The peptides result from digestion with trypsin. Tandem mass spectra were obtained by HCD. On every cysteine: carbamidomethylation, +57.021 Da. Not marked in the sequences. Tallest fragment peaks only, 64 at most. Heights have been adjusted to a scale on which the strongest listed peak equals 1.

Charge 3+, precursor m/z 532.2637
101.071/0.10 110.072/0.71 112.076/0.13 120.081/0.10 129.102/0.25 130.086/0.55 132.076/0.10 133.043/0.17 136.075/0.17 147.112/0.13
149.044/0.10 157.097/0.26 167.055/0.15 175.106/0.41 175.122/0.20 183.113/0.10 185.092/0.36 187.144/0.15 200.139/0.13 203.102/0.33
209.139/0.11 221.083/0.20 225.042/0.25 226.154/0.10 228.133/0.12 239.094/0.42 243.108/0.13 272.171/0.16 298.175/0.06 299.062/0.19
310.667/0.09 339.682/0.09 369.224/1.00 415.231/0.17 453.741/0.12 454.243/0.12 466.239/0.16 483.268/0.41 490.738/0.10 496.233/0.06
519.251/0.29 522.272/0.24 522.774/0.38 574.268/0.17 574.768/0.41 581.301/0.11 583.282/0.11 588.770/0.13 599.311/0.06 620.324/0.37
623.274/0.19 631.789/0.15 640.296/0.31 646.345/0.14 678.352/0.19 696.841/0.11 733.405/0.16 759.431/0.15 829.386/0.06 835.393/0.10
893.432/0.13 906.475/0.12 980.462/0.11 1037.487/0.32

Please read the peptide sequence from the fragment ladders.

With m/z 532.2637 and charge 3+, the precursor has a neutral mass of 1593.769 Da.

Starting from water plus a proton (19.018), the y series reads from the C-terminus:
y1 175.122: +156.104 = R
y2 272.171: +97.049 = P
y3 369.224: +97.053 = P
y4 483.268: +114.044 = N
y5 620.324: +137.056 = H
y6 733.405: +113.081 = L/I
y7 893.432: +160.027 = C(+57.02)
y8 980.462: +87.030 = S
y9 1037.487: +57.025 = G
Going from the last y ion to the whole peptide (MH+): 557.29 = a gap of unknown composition

What the steps support is <557.29>GSCLHNPPR; they leave the rest open. L is written for L/I.

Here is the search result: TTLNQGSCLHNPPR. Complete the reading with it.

557.29: TTLNQ, 557.281 by calculation
Whole peptide: calculated 1593.768 Da, measured 1593.769.

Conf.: 99%
Peak assignments:
immonium Q	101.071
immonium H	110.072
immonium C(cam)	133.043
a2	175.106
y1	175.122
b2-H2O	185.092
internal LN-CO	200.139
b2	203.102
internal LN	228.133
internal NQ	243.108
y2	272.171
b3-H2O	298.175
y5++	310.667
y3	369.224
y4-NH3	466.239
y4	483.268
y8++	490.738
y9++	519.251
y10-H2O++	574.268
y10-NH3++	574.768
y10++	583.282
y5	620.324
y11-NH3++	631.789
y11++	640.296
y12++	696.841
y6	733.405
y7	893.432
y8	980.462
y9	1037.487